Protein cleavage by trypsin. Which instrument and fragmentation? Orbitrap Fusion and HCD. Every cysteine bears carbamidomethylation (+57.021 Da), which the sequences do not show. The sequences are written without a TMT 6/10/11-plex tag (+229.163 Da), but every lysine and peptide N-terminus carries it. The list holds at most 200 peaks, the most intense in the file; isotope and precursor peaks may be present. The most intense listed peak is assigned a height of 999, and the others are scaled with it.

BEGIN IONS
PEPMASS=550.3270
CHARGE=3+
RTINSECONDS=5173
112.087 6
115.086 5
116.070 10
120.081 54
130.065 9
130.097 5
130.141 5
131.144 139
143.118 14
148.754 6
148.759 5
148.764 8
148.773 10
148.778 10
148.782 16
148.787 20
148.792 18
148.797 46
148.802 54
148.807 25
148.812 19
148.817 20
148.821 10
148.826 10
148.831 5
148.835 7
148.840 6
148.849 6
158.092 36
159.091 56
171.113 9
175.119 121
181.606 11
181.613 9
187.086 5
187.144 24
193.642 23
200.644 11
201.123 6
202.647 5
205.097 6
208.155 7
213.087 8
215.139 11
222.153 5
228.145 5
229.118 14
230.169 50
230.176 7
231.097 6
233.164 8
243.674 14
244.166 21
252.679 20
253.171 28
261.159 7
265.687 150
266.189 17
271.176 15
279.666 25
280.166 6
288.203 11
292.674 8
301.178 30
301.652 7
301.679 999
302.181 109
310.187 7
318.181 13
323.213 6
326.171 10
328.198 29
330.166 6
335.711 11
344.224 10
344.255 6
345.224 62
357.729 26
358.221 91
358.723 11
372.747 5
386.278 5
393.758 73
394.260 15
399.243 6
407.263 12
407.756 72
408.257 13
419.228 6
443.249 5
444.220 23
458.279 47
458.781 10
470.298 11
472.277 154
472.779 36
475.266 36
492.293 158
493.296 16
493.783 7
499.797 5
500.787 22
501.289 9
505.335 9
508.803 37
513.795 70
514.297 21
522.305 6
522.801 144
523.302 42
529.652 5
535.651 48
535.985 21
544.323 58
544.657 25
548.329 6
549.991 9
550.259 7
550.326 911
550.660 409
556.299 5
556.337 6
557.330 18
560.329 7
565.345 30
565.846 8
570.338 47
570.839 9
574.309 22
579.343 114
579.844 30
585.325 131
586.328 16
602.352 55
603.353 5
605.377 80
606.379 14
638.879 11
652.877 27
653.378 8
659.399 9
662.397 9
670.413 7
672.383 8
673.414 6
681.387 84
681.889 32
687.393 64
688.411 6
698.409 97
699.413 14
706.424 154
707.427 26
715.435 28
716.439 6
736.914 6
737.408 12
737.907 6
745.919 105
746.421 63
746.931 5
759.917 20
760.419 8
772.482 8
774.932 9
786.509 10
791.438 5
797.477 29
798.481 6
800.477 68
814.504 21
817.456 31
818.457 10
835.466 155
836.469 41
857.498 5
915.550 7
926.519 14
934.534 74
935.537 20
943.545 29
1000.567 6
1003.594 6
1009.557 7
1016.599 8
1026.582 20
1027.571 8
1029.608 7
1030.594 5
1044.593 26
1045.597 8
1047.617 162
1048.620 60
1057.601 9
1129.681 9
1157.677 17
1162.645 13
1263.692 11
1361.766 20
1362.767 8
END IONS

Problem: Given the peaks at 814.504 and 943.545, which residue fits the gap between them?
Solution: The residue mass of glutamate (E) is 129.043, which matches the gap of 129.041.

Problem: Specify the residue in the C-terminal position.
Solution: Arginine (R).

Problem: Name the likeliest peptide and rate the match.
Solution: RTDIVETLFGIR
Estimated probability: 99%

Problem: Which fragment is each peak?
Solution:
112.087,immonium R-NH3
120.081,immonium F
130.141,tag reporter
131.144,tag reporter
143.118,int. GI-CO
158.092,y1-NH3
171.113,int. GI
175.119,y1
187.144,int. TL-CO
193.642,b1(2+)
201.123,int. DI-CO
205.097,int. FG
213.087,int. ET-H2O
215.139,int. TL
229.118,int. DI
231.097,int. ET
233.164,int. LF-CO
244.166,b2(2+)
261.159,int. LF
271.176,y2-NH3
288.203,y2
292.674,b3-H2O(2+)
301.679,b3(2+)
302.181,b3(2+) M+1
318.181,int. LFG
328.198,y3-NH3
330.166,int. TDI
345.224,y3
358.221,b4(2+)
358.723,b4(2+) M+1
386.278,b1
399.243,b5-NH3(2+)
407.756,b5(2+)
408.257,b5(2+) M+1
419.228,int. TLFG
443.249,int. IVET
470.298,b2-NH3
472.277,b6(2+)
472.779,b6(2+) M+1
475.266,y4-NH3
492.293,y4
493.296,y4 M+1
513.795,b7-H2O(2+)
514.297,b7-H2O(2+) M+1
522.801,b7(2+)
523.302,b7(2+) M+1
544.323,parent-H2O(3+)
544.657,parent-H2O(3+) M+1
550.326,parent(3+)
550.660,parent(3+) M+1
570.338,b8-H2O(2+)
570.839,b8-H2O(2+) M+1
579.343,b8(2+)
579.844,b8(2+) M+1
585.325,b3-NH3
586.328,b3-NH3 M+1
602.352,b3
603.353,b3 M+1
605.377,y5
606.379,y5 M+1
652.877,b9(2+)
653.378,b9(2+) M+1
672.383,b10-H2O(2+)
681.387,b10(2+)
681.889,b10(2+) M+1
688.411,y6-H2O
698.409,b4-NH3
699.413,b4-NH3 M+1
706.424,y6
707.427,y6 M+1
715.435,b4
716.439,b4 M+1
786.509,a5
797.477,b5-NH3
798.481,b5-NH3 M+1
814.504,b5
817.456,y7-H2O
818.457,y7-H2O M+1
835.466,y7
836.469,y7 M+1
915.550,a6
926.519,b6-NH3
934.534,y8
935.537,y8 M+1
943.545,b6
1016.599,a7
1026.582,b7-H2O
1027.571,b7-NH3
1029.608,y9-H2O
1030.594,y9-NH3
1044.593,b7
1045.597,b7 M+1
1047.617,y9
1048.620,y9 M+1
1129.681,a8
1157.677,b8
1162.645,y10
1263.692,y11
1361.766,b10
1362.767,b10 M+1

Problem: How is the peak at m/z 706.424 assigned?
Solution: The peak at m/z 706.424 is y6: the last 6 residues (TLFGIR), charge 1+.

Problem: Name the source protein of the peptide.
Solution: Galactose/methyl galactoside import ATP-binding protein MglA (mglA, Q8X5D9), residues 302 to 313.